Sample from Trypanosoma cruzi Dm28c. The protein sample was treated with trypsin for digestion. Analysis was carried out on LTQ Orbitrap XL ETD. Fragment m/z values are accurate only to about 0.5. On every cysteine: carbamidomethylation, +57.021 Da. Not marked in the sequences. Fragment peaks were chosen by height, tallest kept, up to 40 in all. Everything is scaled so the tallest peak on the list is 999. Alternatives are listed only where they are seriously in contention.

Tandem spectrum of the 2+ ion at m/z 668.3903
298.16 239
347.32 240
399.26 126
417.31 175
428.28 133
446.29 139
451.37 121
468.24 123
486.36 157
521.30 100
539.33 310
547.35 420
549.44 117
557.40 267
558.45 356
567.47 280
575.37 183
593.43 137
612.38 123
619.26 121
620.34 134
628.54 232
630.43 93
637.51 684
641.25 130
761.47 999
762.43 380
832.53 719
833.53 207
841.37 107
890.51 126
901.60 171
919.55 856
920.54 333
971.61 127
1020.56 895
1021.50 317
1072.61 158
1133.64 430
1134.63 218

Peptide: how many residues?
It contains 13 residues.

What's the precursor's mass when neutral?
1334.766 Da; that is (m/z − 1.00728) times 2.

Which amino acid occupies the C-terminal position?
That is lysine (K).

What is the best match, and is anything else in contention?
TTLTSAITTVLSK
Conf.: high, 99%

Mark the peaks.
761.47: y7, 1020.56: y10, 919.55: y9, 832.53: y8, 1133.64: y11, 547.35: y5, 762.43: y7 13C, 920.54: y9 13C, 1021.50: y10 13C, 567.47: y11++, 557.40: b6-H2O, 347.32: y3, 298.16: b3-H2O, 1134.63: y11 13C, 833.53: y8 13C, 575.37: b6, 417.31: b4, 901.60: y9-H2O, 486.36: b5-H2O, 446.29: y4, 428.28: y4-H2O, 971.61: b10-H2O, 399.26: b4-H2O, 890.51: b9, 630.43: y6-H2O

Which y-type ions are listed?
y3, y4, y5, y7, y8, y9, y10 and y11.

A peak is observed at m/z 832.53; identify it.
The peak at m/z 832.53 is assigned to y8, which represents the last 8 residues (AITTVLSK), charge 1+.

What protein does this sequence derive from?
Elongation factor Tu (TCDM_02373, V5DN37), residues 38 to 50.